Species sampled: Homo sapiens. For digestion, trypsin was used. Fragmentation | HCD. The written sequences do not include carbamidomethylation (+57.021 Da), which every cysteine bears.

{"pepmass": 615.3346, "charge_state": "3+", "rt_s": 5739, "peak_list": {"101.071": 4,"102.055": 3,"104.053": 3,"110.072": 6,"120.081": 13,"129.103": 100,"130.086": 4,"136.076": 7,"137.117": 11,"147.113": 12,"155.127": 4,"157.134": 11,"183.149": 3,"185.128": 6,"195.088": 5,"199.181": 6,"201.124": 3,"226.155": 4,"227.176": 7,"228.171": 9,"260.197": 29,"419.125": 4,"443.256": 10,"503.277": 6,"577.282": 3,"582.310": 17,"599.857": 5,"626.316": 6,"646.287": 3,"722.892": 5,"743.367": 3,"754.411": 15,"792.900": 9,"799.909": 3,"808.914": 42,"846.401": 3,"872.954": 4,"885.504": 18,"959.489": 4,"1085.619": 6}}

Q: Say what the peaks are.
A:
m/z 147.11: y1 +K
m/z 260.20: y2 +L
m/z 885.50: y8
m/z 443.26: y8++
m/z 1085.62: y10 +SL
m/z 599.86: y11++ +I
m/z 722.89: y13++ +MD
m/z 808.91: y15++ +GD
m/z 872.95: y16++ +K
m/z 582.31: y16+++
m/z 228.17: b2 +VK
m/z 646.29: b6
m/z 846.40: b8 +IS
m/z 959.49: b9 +L
m/z 792.90: b15++
m/z 129.10: y1-H2O
m/z 130.09: y1-NH3
m/z 799.91: y15-H2O++
m/z 201.12: int(IS)
m/z 226.16: int(PK)
m/z 419.13: int(GDMD)
m/z 626.32: int(PKVEGD)
m/z 102.06: imm E
m/z 104.05: imm M

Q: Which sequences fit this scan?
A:
1. VKGDMDISLPKVEGDLK, probability 99%